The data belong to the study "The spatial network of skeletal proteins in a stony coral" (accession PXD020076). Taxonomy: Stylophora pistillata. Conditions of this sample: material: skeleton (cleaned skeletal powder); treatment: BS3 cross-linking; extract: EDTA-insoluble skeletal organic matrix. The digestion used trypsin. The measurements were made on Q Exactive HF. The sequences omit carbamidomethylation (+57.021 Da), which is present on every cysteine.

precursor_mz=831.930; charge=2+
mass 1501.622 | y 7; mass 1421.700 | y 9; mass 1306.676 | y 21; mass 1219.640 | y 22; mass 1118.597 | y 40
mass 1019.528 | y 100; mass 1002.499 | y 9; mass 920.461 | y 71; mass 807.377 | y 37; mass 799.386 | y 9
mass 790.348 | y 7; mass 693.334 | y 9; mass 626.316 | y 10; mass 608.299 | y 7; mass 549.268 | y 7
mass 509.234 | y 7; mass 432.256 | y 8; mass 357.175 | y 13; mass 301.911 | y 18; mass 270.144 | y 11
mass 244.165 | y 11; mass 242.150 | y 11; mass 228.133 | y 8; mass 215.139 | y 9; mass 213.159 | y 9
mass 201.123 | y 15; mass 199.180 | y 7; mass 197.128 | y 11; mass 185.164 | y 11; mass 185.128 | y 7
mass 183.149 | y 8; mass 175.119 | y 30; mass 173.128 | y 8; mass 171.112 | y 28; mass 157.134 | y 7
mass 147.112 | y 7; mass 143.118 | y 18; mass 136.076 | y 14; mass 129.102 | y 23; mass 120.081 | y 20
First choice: GLADSTVVLNTCSGLR, 99%
Modified residues: only the fixed ones
Cleavages seen: 11 of 15
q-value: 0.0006
Protein: Disintegrin and metalloproteinase domain-containing protein 9 (ADAM9, A0A2B4RAW4)
Position in protein: 119-134
Neutral mass: 1661.845 Da
Residues the ladder does not order: G1-L2, T11-C12, S13-L15
Fragment annotation: a2 at 143.118, int LA-CO at 157.134, b2 at 171.112, int TV-CO at 173.128, y1 at 175.119, int LA at 185.128, int VL-CO at 185.164, int TV at 201.123, int VL at 213.159, int LN at 228.133, b3 at 242.150, b4 at 357.175, y4 at 432.256, b7-H2O at 626.316, y6 at 693.334, y7-NH3 at 790.348, y7 at 807.377, y8 at 920.461, y9-NH3 at 1002.499, y9 at 1019.528, y10 at 1118.597, y11 at 1219.640, y12 at 1306.676, y13 at 1421.700